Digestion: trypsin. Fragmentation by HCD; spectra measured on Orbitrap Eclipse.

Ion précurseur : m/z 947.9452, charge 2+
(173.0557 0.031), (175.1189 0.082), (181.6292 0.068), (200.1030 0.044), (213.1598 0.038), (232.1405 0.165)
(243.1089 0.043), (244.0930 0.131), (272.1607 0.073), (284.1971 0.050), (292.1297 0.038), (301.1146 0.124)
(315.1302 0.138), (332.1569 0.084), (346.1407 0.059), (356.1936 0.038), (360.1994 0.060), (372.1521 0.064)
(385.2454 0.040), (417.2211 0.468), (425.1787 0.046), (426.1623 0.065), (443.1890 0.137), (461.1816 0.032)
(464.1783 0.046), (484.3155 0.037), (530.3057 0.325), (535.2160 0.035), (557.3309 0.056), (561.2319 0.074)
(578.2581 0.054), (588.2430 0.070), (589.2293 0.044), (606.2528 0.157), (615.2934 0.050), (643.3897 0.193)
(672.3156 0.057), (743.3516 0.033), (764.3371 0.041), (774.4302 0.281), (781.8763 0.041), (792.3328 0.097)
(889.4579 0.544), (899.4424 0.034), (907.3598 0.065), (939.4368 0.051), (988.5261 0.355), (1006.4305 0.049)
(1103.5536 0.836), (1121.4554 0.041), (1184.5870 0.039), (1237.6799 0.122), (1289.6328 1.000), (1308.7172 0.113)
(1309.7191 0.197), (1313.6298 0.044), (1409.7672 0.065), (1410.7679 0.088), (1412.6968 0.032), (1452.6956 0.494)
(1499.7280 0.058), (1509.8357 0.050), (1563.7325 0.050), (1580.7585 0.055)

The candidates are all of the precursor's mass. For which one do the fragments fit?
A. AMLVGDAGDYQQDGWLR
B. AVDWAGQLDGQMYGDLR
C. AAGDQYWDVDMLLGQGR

C, i.e. AAGDQYWDVDMLLGQGR.

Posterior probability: 99%
Peak identities:
173.06	int(GD)
175.12	y1
200.10	b3
232.14	y2
243.11	int(GQG)
244.09	int(DQ)
284.20	int(LLG)
292.13	int(QY)
301.11	int(GDQ)
315.13	b4
346.14	int(VDM)
356.19	int(LGQG)
360.20	y3
372.15	int(AGDQ)
417.22	y4
425.18	b5-H2O
426.16	b5-NH3
443.19	b5
464.18	int(GDQY)
530.31	y5
578.26	a6
588.24	b6-H2O
589.23	b6-NH3
606.25	b6
643.39	y6
764.34	a7
774.43	y7
781.88	y13-H2O²⁺
792.33	b7
889.46	y8
907.36	b8
939.44	p-NH3²⁺
988.53	y9
1006.43	b9
1103.55	y10
1121.46	b10
1289.63	y11
1452.70	y12
1563.73	y13-NH3
1580.76	y13